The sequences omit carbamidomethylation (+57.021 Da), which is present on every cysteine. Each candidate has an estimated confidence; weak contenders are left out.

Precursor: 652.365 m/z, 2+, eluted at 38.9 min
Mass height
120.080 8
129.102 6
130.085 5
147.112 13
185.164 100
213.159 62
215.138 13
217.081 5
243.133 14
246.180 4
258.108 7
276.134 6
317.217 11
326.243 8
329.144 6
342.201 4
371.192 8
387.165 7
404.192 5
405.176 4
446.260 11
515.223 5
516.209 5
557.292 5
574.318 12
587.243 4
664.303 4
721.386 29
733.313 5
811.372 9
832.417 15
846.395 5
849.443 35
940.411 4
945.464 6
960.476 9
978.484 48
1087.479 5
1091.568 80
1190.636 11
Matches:
1) IVLEQFQEAVK [very high, 99%]
Theoretical neutral mass: 1302.7184 Da
Cleavages seen: 10 of 10
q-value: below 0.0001
Organism: Flavobacterium johnsoniae
Order not fixed by the main ion series: none
Assignments:
120.080	immonium F
129.102	y1-H2O
130.085	y1-NH3
147.112	y1
185.164	a2
213.159	b2
215.138	internal-LE-CO
243.133	internal-LE
246.180	y2
258.108	internal-EQ
276.134	internal-QF
317.217	y3
326.243	b3
329.144	internal-QEA
342.201	internal-VLE
371.192	internal-LEQ
387.165	internal-EQF-H2O
404.192	internal-QFQ
405.176	internal-EQF
446.260	y4
557.292	y5-NH3
574.318	y5
721.386	y6
832.417	y7-NH3
849.443	y7
960.476	y8-H2O
978.484	y8
1091.568	y9
1190.636	y10

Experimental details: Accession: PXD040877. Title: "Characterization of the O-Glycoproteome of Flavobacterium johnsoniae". This sample is of Flavobacterium johnsoniae UW101 origin. Recorded for this sample: strain: UW101; extract: SDS-PAGE gel bands, trypsin digest. Protease: trypsin. MS used: Orbitrap Fusion Lumos.